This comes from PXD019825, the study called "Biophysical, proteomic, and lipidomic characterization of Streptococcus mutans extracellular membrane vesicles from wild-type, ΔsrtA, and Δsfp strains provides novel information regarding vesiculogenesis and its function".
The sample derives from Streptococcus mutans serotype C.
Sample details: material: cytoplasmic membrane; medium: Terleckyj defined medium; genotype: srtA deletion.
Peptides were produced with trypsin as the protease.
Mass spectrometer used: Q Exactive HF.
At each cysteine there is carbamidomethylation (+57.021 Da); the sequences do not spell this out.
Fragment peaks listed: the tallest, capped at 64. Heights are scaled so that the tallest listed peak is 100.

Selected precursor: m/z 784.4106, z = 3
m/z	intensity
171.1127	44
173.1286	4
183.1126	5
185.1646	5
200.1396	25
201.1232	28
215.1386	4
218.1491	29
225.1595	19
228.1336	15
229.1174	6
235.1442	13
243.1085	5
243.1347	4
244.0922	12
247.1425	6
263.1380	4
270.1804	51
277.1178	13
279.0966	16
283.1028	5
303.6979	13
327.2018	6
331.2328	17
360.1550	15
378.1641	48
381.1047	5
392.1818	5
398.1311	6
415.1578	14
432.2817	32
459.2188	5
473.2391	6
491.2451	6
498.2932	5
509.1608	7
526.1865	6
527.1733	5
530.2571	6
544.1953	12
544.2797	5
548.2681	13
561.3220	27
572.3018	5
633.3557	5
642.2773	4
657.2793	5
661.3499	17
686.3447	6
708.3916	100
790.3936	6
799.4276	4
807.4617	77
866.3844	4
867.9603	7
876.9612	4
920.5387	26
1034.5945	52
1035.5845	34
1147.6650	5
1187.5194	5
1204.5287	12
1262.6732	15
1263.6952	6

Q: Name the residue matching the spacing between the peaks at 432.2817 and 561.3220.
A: The match is glutamate (E): gap 129.0403, residue mass 129.0426.

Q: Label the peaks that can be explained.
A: b2 (171.1127) | y2-H2O (200.1396) | y2-NH3 (201.1232) | internal-TI (215.1386) | y2 (218.1491) | internal-IN (228.1336) | internal-DI (229.1174) | internal-VY-CO (235.1442) | internal-NQ (243.1085) | internal-IE (243.1347) | internal-QD (244.0922) | internal-VF (247.1425) | internal-VY (263.1380) | b3 (270.1804) | internal-FE (277.1178) | internal-YD (279.0966) | internal-NLV (327.2018) | y3 (331.2328) | internal-VYD (378.1641) | internal-YDI (392.1818) | internal-GNQD (415.1578) | y4 (432.2817) | internal-LVYD (491.2451) | b5-H2O (530.2571) | b5 (548.2681) | y5 (561.3220) | a6 (633.3557) | b6 (661.3499) | y6 (708.3916) | b7 (790.3936) | y7 (807.4617) | y8 (920.5387) | y9 (1034.5945) | y10 (1147.6650) | b11-NH3 (1187.5194) | b11 (1204.5287)

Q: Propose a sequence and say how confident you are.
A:
#1 GLVYDIEGNQDINLVFETIAK: very strong, 99%

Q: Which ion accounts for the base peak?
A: mz=708.3916; ion=y6; description=the last 6 residues (FETIAK), charge 1+